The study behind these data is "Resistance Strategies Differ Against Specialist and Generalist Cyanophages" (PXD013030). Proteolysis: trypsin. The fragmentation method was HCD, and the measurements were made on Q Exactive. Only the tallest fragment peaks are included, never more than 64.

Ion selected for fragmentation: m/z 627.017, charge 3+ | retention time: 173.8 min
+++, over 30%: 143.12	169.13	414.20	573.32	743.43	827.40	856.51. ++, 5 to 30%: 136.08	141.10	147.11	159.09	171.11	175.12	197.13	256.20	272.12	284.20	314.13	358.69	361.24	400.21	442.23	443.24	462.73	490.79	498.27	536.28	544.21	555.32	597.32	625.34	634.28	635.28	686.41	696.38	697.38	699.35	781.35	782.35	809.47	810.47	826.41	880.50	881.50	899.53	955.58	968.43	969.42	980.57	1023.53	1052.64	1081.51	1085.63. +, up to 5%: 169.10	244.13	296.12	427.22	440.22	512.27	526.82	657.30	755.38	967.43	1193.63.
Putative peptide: (cam)-ILDHYQPVLGLPDTLK, probability 0.70 / ILDH(cam)YQPVLGLPDTLK, probability 0.05
Too few site-determining ions to place the modification firmly.
Labelled peaks for the first candidate: 147.11 is y1 +K, 361.24 is y3 +TL, 573.32 is y5 +PD, 686.41 is y6 +L, 743.43 is y7 +G, 856.51 is y8 +L, 955.58 is y9 +V, 1052.64 is y10 +P, 526.82 is y10^2, 171.11 is b1 +(cam)-I, 284.20 is b2 +L, 536.28 is b4 +DH, 699.35 is b5 +Y, 827.40 is b6 +Q, 414.20 is b6^2, 462.73 is b7^2 +P, 1023.53 is b8 +V, 1193.63 is b10 +LG, 597.32 is b10^2, 555.32 is y5-18, 143.12 is a1, 256.20 is a2, 169.13 is int(PV-28), 197.13 is int(PV), 296.12 is int(PDT-18), 314.13 is int(PDT), 427.22 is int(LPDT), 544.21 is int(DHYQ), 136.08 is Y immonium